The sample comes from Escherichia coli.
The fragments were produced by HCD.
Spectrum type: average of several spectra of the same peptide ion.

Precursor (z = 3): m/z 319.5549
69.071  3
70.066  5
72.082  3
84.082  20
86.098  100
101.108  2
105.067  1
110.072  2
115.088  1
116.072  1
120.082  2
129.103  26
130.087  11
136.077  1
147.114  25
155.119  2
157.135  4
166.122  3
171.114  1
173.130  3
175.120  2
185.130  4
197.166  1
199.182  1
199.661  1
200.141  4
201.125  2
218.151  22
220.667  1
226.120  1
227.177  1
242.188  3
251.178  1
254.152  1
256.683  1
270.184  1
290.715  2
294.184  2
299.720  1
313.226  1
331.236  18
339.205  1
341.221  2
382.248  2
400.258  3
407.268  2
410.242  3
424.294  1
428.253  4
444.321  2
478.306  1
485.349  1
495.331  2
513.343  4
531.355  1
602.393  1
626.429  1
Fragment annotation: y1 at 147.114, y2 at 218.151, y3 at 331.236, y3^2 at 166.122, y4 at 444.321, y5 at 531.355, y6 at 602.393, b2 at 242.188, b5 at 513.343, b6 at 626.429, y1-18 at 129.103, y1-17 at 130.087, y2-18 at 200.141, y2-17 at 201.125, y3-18 at 313.226, b5-18 at 495.331, a5 at 485.349, LA-28 internal at 157.135, LA internal at 185.130, IL-28 internal at 199.182, IL internal at 227.177, KLAS internal at 400.258, immonium K-17 at 84.082, immonium L/I at 86.098, immonium K at 101.108
Proposed sequence: LKLASILAK
Estimated probability: 99%
Mods: none; Share of listed intensity explained: 81%; Source protein: Acetyl-coenzyme A carboxylase carboxyl transferase subunit beta (accD, P0A9Q5); Protein positions: 268-276